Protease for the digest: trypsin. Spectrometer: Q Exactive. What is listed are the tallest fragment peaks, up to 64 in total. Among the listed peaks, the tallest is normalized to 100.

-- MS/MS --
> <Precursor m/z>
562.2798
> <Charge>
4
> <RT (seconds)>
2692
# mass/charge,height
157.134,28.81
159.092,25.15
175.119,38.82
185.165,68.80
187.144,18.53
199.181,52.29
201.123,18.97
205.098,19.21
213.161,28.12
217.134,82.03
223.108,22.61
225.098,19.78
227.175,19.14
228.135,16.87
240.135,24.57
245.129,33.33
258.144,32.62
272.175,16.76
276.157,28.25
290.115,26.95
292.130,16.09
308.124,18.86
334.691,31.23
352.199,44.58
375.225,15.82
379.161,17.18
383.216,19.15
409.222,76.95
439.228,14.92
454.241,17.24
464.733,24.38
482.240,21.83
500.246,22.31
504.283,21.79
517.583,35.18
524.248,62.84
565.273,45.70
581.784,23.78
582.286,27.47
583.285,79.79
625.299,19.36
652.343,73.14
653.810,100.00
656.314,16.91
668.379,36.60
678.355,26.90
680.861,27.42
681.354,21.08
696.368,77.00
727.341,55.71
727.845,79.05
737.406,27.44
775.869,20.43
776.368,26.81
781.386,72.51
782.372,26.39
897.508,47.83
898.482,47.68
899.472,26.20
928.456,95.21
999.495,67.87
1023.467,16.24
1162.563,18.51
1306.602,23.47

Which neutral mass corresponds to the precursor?
By the relation M = (m/z − 1.00728) × 4, M is 2245.090 Da.

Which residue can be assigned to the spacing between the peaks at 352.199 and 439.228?
Observed 87.029, residue mass 87.032, matched to serine (S).

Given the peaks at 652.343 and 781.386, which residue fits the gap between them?
A gap of 129.043 fits glutamate (E), residue mass 129.043.

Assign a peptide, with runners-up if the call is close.
- TLHSSGLPFGSYAFEKDFSR (very high, 99%)

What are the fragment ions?
- 653.810: y11²⁺
- 928.456: y7
- 583.285: b6
- 727.845: y12²⁺ isotope
- 696.368: b7
- 409.222: y3
- 652.343: y5
- 781.386: y6
- 999.495: y8
- 524.248: y4
- 727.341: y12²⁺
- 565.273: b6-H2O
- 352.199: b3
- 175.119: y1
- 668.379: a7
- 517.583: y13³⁺
- 245.129: y2-NH3
- 258.144: int. EK
- 582.286: y9²⁺ isotope
- 290.115: int. GSY-H2O
- 678.355: b7-H2O
- 776.368: y13²⁺ isotope
- 240.135: int. EK-H2O
- 464.733: y7²⁺
- 581.784: y9²⁺
- 1306.602: y11
- 500.246: y8²⁺
- 775.869: y13²⁺
- 225.098: int. HS
- 625.299: y10²⁺
- 205.098: int. FG
- 308.124: int. GSY
- 187.144: a2
- 1162.563: y9
- 379.161: int. GSYA
- 292.130: int. FGS
- 439.228: b4